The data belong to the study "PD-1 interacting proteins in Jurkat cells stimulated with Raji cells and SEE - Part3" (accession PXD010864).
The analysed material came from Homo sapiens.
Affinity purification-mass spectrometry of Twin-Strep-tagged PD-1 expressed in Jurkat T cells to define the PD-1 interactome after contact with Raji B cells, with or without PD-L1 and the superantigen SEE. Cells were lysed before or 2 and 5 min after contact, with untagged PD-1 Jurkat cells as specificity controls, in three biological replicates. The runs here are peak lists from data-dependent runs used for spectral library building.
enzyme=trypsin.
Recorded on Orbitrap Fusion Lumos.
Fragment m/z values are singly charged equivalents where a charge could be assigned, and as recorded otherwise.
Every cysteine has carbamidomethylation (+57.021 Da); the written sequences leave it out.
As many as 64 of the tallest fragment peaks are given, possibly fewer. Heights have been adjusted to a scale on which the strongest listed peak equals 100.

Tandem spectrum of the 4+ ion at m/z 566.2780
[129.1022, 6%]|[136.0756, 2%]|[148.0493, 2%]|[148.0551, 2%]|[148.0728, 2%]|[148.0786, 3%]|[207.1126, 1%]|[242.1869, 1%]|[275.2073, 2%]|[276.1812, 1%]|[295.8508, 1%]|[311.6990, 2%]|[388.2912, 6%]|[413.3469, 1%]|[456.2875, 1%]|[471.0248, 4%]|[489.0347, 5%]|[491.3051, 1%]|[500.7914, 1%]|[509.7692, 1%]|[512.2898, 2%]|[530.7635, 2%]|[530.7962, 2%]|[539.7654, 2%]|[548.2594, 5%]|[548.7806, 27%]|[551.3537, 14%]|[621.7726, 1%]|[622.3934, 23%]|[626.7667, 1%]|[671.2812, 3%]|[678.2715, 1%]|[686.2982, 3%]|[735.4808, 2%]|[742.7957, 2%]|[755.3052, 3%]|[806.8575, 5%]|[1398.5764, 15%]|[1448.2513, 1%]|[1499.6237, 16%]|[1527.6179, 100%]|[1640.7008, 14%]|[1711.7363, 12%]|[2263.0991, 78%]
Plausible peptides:
#1 ADLEMQIESLTEELAYLKK, carrying a calcium ion in place of two protons (+37.947 Da) at an undetermined site	tentative, 40%
Neutral mass: 2261.083 Da
What each peak is:
ion	m/z
y1-H2O	129.1022
imm. Y	136.0756
int LK	242.1869
y2	275.2073
y4^2+	276.1812
y5^2+	311.6990
y3	388.2912
y4	551.3537
y5	622.3934
y6	735.4808
b12	1398.5764
a13	1499.6237
b13	1527.6179
b14	1640.7008
b15	1711.7363